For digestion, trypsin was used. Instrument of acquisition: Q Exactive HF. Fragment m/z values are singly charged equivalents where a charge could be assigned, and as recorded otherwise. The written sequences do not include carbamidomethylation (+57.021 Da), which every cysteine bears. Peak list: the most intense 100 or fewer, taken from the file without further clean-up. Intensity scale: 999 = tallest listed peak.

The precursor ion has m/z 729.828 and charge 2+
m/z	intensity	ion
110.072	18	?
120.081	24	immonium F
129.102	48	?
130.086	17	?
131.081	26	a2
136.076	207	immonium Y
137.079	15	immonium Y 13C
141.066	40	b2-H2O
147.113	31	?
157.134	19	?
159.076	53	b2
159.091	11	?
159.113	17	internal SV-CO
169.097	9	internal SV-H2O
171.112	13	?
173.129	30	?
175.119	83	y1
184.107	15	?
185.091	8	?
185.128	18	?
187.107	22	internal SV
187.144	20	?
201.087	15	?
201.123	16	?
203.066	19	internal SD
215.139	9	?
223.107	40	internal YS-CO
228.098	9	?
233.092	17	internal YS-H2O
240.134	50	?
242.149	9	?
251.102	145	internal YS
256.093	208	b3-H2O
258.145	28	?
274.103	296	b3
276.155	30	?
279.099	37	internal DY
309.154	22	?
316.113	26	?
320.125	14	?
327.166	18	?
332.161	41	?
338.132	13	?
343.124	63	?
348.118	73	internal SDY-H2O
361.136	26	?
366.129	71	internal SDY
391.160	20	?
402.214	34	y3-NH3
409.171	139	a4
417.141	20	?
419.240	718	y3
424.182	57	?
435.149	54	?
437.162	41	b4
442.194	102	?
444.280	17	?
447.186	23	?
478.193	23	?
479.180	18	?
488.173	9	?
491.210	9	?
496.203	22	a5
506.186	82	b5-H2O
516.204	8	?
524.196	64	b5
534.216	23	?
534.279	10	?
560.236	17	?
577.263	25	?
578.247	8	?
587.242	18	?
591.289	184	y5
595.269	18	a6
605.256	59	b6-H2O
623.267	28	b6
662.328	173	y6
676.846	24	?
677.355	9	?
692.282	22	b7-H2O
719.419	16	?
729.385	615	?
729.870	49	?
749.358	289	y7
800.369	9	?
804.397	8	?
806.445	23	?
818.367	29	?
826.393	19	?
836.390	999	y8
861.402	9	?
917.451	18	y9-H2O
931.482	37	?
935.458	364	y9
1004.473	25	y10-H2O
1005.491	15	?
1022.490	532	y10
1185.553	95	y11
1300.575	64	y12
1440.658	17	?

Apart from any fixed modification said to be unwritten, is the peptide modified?
None.

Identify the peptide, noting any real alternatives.
1. ASDYSVSSAGDPFR [very strong]

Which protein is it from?
Probable ADP-ribosylation factor GTPase-activating protein AGD14 (AGD14, Q8RXE7), residues 218 to 231; it is shared, with other genes numbering 5.

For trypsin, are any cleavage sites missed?
No.